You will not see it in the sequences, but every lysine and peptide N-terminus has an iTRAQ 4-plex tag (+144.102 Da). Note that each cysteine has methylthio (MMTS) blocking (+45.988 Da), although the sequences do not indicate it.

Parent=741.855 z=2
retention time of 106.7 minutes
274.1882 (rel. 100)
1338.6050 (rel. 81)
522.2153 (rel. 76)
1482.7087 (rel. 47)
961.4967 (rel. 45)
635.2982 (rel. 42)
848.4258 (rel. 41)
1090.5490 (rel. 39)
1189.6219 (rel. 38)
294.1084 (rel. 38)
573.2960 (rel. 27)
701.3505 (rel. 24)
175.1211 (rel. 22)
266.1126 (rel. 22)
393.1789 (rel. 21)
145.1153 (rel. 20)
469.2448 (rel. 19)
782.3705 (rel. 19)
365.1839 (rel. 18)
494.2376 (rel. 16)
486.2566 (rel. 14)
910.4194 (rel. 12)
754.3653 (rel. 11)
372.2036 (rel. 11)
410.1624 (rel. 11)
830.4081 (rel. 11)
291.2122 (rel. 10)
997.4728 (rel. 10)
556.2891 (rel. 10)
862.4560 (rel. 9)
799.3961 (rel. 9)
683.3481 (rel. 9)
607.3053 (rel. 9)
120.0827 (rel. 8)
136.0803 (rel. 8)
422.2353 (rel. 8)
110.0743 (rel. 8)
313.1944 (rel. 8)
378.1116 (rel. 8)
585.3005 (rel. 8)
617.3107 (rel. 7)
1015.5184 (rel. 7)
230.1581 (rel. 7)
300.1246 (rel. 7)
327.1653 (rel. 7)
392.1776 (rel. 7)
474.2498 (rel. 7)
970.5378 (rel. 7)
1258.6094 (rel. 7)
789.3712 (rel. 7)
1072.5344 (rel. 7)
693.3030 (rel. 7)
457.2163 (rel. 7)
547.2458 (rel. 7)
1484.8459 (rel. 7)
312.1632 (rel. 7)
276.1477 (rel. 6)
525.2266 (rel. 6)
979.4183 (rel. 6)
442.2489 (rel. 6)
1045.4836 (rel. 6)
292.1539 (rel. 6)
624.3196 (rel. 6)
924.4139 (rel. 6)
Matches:
1. CVELFQSPDVR: firm
PTMs: only the fixed ones
Elemental formula: C61[13C]3H103N16[15N]O19S2
Calculated monoisotopic mass: 1481.7129 Da
Cleavages seen: 9 of 10
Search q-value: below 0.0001
Species: Acidithiobacillus ferrooxidans
Stretches of unproven order: P8-D9
Ion assignments: {"y2": 274.19, "b3": 522.22, "y8": 961.50, "b4": 635.30, "y7": 848.43, "y9": 1090.55, "y10": 1189.62, "b1": 294.11, "y5": 573.30, "y6": 701.35, "y1": 175.12, "a1": 266.11, "b2": 393.18, "y4-17": 469.24, "b5": 782.37, "a2": 365.18, "b6": 910.42, "y7-18": 830.41, "b7": 997.47, "y6-18": 683.35, "a4": 607.31, "Imm-F": 120.08, "y9-18": 1072.53}

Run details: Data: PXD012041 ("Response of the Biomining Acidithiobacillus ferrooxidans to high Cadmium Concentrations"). Sampled organism(s): Acidithiobacillus ferrooxidans ATCC 53993. Proteolysis was carried out with trypsin. Recorded on TripleTOF 5600.